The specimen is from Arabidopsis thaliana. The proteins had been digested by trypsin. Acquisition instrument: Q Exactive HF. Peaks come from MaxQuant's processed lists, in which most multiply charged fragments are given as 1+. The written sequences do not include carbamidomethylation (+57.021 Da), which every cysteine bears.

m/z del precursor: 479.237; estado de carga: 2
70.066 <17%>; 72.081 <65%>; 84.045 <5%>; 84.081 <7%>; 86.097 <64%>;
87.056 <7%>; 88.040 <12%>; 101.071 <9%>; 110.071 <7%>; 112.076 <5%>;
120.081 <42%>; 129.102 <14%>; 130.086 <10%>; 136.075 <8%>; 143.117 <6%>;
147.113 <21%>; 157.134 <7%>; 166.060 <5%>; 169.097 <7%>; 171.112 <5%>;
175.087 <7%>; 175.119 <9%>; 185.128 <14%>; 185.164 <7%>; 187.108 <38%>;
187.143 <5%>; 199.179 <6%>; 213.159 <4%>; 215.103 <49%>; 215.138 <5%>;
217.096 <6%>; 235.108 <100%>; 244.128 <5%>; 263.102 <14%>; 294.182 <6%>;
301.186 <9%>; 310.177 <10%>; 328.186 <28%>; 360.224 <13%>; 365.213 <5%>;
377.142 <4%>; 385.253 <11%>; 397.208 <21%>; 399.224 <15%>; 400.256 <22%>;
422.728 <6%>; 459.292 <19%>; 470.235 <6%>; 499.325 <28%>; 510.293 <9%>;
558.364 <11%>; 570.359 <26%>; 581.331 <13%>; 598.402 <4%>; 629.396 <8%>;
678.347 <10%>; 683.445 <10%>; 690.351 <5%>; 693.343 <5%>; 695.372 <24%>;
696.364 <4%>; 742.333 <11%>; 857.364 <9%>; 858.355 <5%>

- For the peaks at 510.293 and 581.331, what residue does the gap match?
  Observed difference: 71.038. Matching residue: alanine (A). Residue mass: 71.037.

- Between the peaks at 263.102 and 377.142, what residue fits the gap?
  The match is asparagine (N): gap 114.040, residue mass 114.043.

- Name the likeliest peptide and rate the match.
  DFNALSYK
Probability correct: 0.99

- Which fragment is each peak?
  147.113,y1
310.177,y2
397.208,y3
510.293,y4
581.331,y5
695.372,y6
263.102,b2
377.142,b3
129.102,y1-H2O
130.086,y1-NH3
678.347,y6-NH3
88.040,a1
235.108,a2
470.235,parent-H2O++
84.081,imm(K-NH3)
86.097,imm(L/I)
87.056,imm(N)
120.081,imm(F)
136.075,imm(Y)

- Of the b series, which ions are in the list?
  b2 and b3.

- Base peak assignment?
  That's a2 at m/z 235.108, in other words the first 2 residues (DF), charge 1+, minus CO.

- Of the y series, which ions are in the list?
  y1, y2, y3, y4, y5 and y6.